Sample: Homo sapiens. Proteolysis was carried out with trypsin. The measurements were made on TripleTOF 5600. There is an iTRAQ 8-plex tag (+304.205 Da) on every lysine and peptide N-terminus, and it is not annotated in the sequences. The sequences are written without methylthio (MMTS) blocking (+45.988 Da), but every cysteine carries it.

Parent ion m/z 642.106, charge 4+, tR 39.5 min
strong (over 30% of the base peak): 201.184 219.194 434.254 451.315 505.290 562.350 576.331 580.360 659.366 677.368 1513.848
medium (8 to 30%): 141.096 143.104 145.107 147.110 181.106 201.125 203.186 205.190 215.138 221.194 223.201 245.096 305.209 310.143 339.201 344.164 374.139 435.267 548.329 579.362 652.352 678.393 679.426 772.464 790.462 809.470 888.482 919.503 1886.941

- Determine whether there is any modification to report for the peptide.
  Yes, specifically oxidation on M13.

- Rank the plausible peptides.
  {"EAATLEVERPLPM(+15.99)EVEK": 0.99}

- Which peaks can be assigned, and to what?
  y(1) = 451.315 | y(2) = 580.360 | y(3) = 679.426 | y(12)++ = 888.482 | b(1) = 434.254 | b(2) = 505.290 | b(3) = 576.331 | b(4) = 677.368 | b(5) = 790.462 | b(6) = 919.503 | b(9)++ = 652.352 | b(11) = 1513.848 | y(2)-H2O = 562.350 | b(4)-H2O = 659.366 | a(3) = 548.329 | int. TL = 215.138 | int. PM(+15.99) = 245.096 | int. PM(+15.99)E = 374.139 | tag ion = 305.209

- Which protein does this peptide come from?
  Hepatoma-derived growth factor (HDGF, P51858), residues 181 to 197.

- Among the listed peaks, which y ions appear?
  y1, y2, y3 and y12.